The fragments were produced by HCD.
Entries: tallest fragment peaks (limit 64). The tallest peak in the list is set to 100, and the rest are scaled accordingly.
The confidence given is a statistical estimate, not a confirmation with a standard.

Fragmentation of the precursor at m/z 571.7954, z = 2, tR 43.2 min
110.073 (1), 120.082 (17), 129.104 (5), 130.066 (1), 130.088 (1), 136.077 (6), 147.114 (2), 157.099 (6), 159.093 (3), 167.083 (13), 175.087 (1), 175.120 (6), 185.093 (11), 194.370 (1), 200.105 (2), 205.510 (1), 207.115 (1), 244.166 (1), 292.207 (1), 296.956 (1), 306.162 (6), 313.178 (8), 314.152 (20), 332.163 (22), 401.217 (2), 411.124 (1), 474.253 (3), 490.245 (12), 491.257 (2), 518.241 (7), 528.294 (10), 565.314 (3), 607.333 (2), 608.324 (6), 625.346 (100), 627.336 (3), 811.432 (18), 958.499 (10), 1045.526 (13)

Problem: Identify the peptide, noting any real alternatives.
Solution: {"PSFWPPNAAR": "near certain"}

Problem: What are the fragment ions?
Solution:
120.082 imm F
157.099 a2
159.093 imm W
167.083 b2-18
175.120 y1
185.093 b2
313.178 y6^2+
314.152 b3-18
332.163 b3
490.245 a4
518.241 b4
528.294 y5
608.324 y6-17
625.346 y6
811.432 y7
958.499 y8
1045.526 y9

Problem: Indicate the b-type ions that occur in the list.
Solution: b2, b3 and b4.

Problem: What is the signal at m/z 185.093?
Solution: The peak at m/z 185.093 comes from b2, that is, the first 2 residues (PS), charge 1+.